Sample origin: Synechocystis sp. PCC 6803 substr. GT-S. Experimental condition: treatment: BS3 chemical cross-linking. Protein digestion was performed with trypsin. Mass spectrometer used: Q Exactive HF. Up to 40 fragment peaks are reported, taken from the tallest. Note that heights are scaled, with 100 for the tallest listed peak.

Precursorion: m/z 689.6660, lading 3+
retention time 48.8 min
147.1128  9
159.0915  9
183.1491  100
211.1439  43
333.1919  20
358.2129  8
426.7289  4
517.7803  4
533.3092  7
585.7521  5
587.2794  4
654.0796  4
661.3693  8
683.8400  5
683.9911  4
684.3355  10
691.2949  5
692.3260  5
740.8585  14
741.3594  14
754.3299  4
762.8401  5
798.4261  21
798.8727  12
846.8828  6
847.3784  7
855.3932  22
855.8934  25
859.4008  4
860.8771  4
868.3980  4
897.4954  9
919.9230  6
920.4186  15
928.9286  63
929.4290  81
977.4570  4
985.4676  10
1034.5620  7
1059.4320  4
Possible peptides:
  PIFNDNGSGMHVHQSLWK	near certain
Precursor error: -1.5 ppm | Intensity explained: 88% | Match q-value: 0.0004 | From protein: Glutamine synthetase (glnA, P77961) | Protein positions: 262-279 | Organism: Synechocystis sp. | Observed mass: 2065.976 Da | Order not fixed by the main ion series: N4-D5, G7-M10, S15-L16
Explained peaks:
147.1128  9 "y1"
159.0915  9 "imm W"
183.1491  100 "a2"
211.1439  43 "b2"
333.1919  20 "y2"
358.2129  8 "b3"
426.7289  4 "n/a"
517.7803  4 "y8++"
533.3092  7 "y4"
585.7521  5 "b11++"
587.2794  4 "b5"
654.0796  4 "n/a"
661.3693  8 "y5"
683.8400  5 "y12++"
683.9911  4 "p-NH3+++"
684.3355  10 "n/a"
691.2949  5 "n/a"
692.3260  5 "n/a"
740.8585  14 "y13++"
741.3594  14 "y13++ M+1"
754.3299  4 "n/a"
762.8401  5 "n/a"
798.4261  21 "y6"
798.8727  12 "n/a"
846.8828  6 "y15-NH3++"
847.3784  7 "y15-NH3++ M+1"
855.3932  22 "y15++"
855.8934  25 "y15++ M+1"
859.4008  4 "n/a"
860.8771  4 "n/a"
868.3980  4 "n/a"
897.4954  9 "y7"
919.9230  6 "y16-H2O++"
920.4186  15 "y16-NH3++"
928.9286  63 "y16++"
929.4290  81 "y16++ M+1"
977.4570  4 "n/a"
985.4676  10 "y17++"
1034.5620  7 "y8"
1059.4320  4 "n/a"